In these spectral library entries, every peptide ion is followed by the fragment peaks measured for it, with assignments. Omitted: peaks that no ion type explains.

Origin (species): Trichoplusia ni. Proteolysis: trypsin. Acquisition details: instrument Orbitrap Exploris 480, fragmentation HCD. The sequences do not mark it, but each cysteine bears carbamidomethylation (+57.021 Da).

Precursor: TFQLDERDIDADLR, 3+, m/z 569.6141
```
[120.082, 26] (imm F)
[175.120, 8] (y1)
[221.130, 100] (a2)
[249.124, 8] (b2)
[271.178, 6] (y2-NH3)
[288.205, 97] (y2)
[474.271, 10] (y4)
[551.779, 25] (y9++)
[589.300, 8] (y5)
[609.298, 6] (y10++)
[665.839, 14] (y11++)
[702.385, 4] (y6)
[720.863, 8] (y12-H2O++)
[721.356, 17] (y12-NH3++)
[729.867, 41] (y12++)
[803.401, 7] (y13++)
```
Match probability: 0.99